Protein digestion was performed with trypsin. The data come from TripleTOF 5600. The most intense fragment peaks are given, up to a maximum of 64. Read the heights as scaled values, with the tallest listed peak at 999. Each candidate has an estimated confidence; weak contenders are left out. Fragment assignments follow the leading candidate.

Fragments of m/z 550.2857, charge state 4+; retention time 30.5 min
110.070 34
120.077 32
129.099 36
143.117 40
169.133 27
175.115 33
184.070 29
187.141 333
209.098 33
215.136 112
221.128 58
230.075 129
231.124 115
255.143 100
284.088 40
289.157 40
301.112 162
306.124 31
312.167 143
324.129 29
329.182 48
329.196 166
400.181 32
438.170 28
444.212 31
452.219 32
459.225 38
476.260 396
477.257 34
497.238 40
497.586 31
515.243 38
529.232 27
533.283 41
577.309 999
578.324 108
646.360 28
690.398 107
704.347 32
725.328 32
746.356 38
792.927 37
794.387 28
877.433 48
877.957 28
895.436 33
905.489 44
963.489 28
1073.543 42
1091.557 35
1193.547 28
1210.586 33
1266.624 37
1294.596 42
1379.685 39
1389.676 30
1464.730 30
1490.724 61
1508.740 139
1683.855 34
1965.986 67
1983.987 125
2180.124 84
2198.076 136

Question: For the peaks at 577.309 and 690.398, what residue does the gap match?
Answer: Observed 113.089, residue mass 113.084, matched to leucine or isoleucine (L/I).

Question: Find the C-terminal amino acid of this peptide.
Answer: The residue is arginine (R).

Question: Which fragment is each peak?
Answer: y3 +GPR = 329.196 | y4 +F = 476.260 | y5 +T = 577.309 | y5++ = 289.157 | y6 +L = 690.398 | y8 +NT = 905.489 | y10 +AD = 1091.557 | y15 = 1683.855 | y16++ +A = 877.957 | y18 +ND = 1983.987 | b2 +TL = 215.136 | b3 +N = 329.182 | b4 +D = 444.212 | b5 +A = 515.243 | b13++ = 704.347 | b14 +T = 1508.740 | y2-NH3 = 255.143 | y3-NH3 = 312.167 | y10-H2O = 1073.543 | y11-H2O = 1210.586 | y18-H2O = 1965.986 | b5-H2O = 497.238 | b9-NH3++ = 477.257 | b13-H2O = 1389.676 | b14-H2O = 1490.724 | b14-NH3++ = 746.356 | a2 = 187.141 | internal ND = 230.075 | internal NDA = 301.112 | internal HAD = 324.129 | internal NDAV = 400.181 | internal HADN = 438.170 | Imm-H = 110.070

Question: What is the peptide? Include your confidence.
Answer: TLNDAVEVKHADNTLTFGPR
Assignment confidence: 99%

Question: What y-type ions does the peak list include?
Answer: y3, y4, y5, y6, y8, y10, y15, y16 and y18.

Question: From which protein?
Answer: Large ribosomal subunit protein uL6 (rplF, P0AG57, Escherichia coli), residues 36 to 55.

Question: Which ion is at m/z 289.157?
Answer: That's y5++ at m/z 289.157, in other words the last 5 residues (TFGPR), charge 2+.